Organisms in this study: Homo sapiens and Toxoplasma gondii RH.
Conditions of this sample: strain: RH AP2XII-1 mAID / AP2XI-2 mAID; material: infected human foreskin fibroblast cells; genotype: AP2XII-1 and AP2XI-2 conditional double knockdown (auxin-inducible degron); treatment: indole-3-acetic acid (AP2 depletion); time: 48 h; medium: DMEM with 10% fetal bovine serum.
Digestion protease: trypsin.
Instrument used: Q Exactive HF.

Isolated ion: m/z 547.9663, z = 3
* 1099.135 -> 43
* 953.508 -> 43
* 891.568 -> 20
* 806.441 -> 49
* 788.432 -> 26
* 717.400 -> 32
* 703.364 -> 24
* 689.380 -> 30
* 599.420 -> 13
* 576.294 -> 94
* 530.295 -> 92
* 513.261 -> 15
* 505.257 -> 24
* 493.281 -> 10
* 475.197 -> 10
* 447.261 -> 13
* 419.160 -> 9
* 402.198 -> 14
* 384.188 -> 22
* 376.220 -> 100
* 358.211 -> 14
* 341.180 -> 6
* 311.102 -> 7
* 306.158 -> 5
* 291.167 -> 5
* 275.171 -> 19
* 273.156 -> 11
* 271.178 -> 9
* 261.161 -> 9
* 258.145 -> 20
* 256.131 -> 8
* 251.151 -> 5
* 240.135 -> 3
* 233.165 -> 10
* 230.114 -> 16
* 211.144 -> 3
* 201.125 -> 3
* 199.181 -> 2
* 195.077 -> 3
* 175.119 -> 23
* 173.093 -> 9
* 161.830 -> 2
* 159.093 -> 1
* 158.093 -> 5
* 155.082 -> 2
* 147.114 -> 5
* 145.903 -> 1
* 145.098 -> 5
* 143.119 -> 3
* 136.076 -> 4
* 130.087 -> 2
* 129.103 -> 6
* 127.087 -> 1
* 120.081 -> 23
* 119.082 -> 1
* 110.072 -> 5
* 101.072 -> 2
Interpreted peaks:
- 175.119: y1
- 306.158: y2
- 505.257: y4
- 576.294: y5
- 689.380: y6
- 493.281: b4
- 806.441: b7
- 953.508: b8
- 158.093: y1-NH3
- 717.400: b6-H2O
- 788.432: b7-H2O
- 101.072: Q immonium
- 110.072: H immonium
- 120.081: F immonium
Assignment: EIIHLEAFLAQAMR (99%)
Chemical formula: C74H120N20O20S; Bonds covered: 7 of 13; Taxon: Toxoplasma gondii; Measured neutral mass: 1640.877 Da